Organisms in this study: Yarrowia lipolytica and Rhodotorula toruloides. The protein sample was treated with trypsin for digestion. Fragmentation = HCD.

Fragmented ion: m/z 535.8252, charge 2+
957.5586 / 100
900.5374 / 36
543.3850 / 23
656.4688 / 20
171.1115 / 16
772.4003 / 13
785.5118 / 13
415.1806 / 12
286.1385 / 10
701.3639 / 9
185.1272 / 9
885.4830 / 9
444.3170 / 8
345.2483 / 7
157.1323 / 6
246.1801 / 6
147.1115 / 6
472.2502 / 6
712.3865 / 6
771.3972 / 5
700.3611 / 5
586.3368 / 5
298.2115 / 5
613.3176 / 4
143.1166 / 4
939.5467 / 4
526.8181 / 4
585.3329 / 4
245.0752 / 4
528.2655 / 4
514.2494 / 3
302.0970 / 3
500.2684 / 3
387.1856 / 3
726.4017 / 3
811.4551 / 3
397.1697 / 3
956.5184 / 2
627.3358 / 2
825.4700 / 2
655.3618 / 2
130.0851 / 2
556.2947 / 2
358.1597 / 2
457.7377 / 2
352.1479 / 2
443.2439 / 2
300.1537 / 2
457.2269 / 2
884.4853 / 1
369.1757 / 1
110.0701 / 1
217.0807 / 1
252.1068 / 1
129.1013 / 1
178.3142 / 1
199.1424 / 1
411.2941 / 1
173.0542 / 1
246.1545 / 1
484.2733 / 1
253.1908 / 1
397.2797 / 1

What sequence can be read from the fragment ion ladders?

Charge 2+ and m/z 535.8252 put the neutral mass of the precursor at 1069.636 Da.

y ladder as read from the C-terminus, with water plus a proton (19.018) as the base:
y1 147.1115: +128.0937 = K
y2 246.1801: +99.0686 = V
y3 345.2483: +99.0682 = V
y4 444.3170: +99.0687 = V
y5 543.3850: +99.0680 = V
y6 656.4688: +113.0838 = L/I
y7 785.5118: +129.0430 = E
y8 900.5374: +115.0256 = D
y9 957.5586: +57.0212 = G
What is left from the last y ion to MH+: 113.08 = L/I

With a proton (1.007) as the starting point, the b ladder from the N-terminus reads:
b2 171.1115: +170.1042 = a gap that fits A + V, or G + L/I (order open)
b3 286.1385: +115.0270 = D
b4 415.1806: +129.0421 = E
b5 528.2655: +113.0849 = L/I
b6 627.3358: +99.0703 = V
b7 726.4017: +99.0659 = V
b8 825.4700: +99.0683 = V
From the final b ion to the full peptide (MH+, water subtracted): 227.16 = a gap that fits K + V (order open)

IGDEIVVVVK is the matched peptide, and its calculated mass is 1069.638 Da. The masses do not tell L from I, so that choice is not read from the ladders.

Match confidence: 99%
Peak labels: [(957.56, "y9"), (900.54, "y8"), (543.39, "y5"), (656.47, "y6"), (171.11, "b2"), (785.51, "y7"), (415.18, "b4"), (286.14, "b3"), (444.32, "y4"), (345.25, "y3"), (246.18, "y2"), (147.11, "y1"), (143.12, "a2"), (939.55, "y9-H2O"), (526.82, "precursor-H2O++"), (245.08, "int(DE)"), (528.27, "b5"), (302.10, "int(GDE)"), (500.27, "a5"), (387.19, "a4"), (726.40, "b7"), (397.17, "b4-H2O"), (627.34, "b6"), (825.47, "b8"), (130.09, "y1-NH3"), (358.16, "int(DEI)"), (457.23, "int(DEIV)"), (217.08, "int(DE-CO)"), (129.10, "y1-H2O"), (199.14, "int(VV)"), (411.29, "int(IVVV)"), (173.05, "int(GD)"), (397.28, "int(VVVV)")]
Probable co-eluting peptide: LAIADLPEAR/2 at m/z 534.80, with b2 185.13, y2 246.15, b3 298.21, y4 472.25, b5 484.27, y5 585.33, y6 700.36, y7 771.40, y8 884.49